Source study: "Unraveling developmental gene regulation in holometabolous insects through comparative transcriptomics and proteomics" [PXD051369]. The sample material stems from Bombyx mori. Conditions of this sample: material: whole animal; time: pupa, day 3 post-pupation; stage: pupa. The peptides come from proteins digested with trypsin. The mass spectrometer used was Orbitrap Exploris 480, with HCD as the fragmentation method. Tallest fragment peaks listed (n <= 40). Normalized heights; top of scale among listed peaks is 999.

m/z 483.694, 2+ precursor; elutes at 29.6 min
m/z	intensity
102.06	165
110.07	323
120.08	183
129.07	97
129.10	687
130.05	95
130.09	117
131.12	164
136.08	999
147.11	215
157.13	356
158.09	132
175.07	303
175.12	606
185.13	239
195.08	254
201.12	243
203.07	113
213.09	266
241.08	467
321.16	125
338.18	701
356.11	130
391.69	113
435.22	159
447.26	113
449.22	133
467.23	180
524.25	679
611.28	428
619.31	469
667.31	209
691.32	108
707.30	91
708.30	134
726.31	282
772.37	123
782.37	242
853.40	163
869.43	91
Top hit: [Gln->pyro-Glu]-QEDSGEYR (99%)
Elemental formula: C39H55N11O18
Theoretical neutral mass: 965.3727 Da
Bonds covered: 6 of 7
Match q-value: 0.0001
Observed mass: 965.373 Da
Residues the ladder does not order: Q1-E2
Explained peaks:
- 136.08: imm. Y
- 338.18: y2
- 524.25: y4
- 175.12: y1
- 241.08: b2
- 611.28: y5
- 175.07: internal DS-CO
- 726.31: y6
- 213.09: a2
- 467.23: y3
- 102.06: imm. E
- 708.30: y6-H2O
- 449.22: y3-H2O
- 158.09: y1-NH3
- 356.11: b3
- 321.16: y2-NH3
- 203.07: internal DS